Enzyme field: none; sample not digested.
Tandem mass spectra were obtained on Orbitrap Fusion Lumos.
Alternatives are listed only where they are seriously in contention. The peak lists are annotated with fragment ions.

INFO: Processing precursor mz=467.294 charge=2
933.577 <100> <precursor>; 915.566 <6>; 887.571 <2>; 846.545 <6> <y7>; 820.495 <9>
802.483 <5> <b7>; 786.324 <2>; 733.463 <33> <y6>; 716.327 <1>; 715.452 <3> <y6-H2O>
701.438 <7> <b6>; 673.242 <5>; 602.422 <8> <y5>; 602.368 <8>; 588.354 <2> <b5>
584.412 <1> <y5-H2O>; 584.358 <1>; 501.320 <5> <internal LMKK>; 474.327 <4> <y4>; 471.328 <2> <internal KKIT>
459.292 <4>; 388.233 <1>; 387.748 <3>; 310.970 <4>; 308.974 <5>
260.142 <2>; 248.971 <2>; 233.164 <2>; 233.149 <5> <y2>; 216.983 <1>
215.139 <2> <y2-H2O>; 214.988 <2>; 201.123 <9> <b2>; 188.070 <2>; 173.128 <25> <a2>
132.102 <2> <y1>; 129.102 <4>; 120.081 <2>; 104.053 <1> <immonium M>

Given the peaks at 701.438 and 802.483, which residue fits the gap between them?
The interval measures 101.045 and matches threonine (T), residue mass 101.048.

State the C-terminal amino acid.
Leucine or isoleucine, written L/I.

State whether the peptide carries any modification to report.
No, nothing to report.

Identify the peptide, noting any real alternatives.
SLMKKITL
Confidence: 99%

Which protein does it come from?
Serine/threonine-protein kinase PLK1 (PLK1, P53350), residues 471 to 478.

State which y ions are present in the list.
y1, y2, y4, y5, y6 and y7.